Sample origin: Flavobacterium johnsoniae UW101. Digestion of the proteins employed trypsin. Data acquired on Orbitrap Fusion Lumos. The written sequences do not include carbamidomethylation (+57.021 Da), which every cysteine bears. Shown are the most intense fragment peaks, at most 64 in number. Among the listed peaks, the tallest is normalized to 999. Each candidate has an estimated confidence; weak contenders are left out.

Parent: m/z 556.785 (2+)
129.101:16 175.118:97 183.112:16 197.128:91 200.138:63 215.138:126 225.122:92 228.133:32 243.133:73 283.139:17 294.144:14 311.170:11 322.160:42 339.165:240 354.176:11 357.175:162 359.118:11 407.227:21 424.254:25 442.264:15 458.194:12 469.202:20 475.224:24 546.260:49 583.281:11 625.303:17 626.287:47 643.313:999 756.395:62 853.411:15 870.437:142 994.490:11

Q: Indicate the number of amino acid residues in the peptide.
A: It contains 10 residues.

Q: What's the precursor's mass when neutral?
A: Neutral mass = 2 × (m/z − 1.00728) = 1111.555 Da.

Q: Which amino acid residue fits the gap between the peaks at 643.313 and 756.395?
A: The interval measures 113.082 and matches leucine or isoleucine (L/I), residue mass 113.084.

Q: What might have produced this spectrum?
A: ELNIPANADR
Reliability: high

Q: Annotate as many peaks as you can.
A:
m/z 175.118: y1 +R
m/z 475.224: y4 +NAD
m/z 546.260: y5 +A
m/z 643.313: y6 +P
m/z 322.160: y6²⁺
m/z 756.395: y7 +I
m/z 870.437: y8 +N
m/z 243.133: b2 +EL
m/z 357.175: b3 +N
m/z 458.194: y4-NH3
m/z 625.303: y6-H2O
m/z 626.287: y6-NH3
m/z 853.411: y8-NH3
m/z 225.122: b2-H2O
m/z 339.165: b3-H2O
m/z 215.138: a2
m/z 200.138: int(LN-CO)
m/z 228.133: int(LN)
m/z 283.139: int(PAN)
m/z 354.176: int(PANA)
m/z 469.202: int(PANAD)

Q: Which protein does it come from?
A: Kynurenine 3-monooxygenase (kmo, A5FMP6), residues 190 to 199.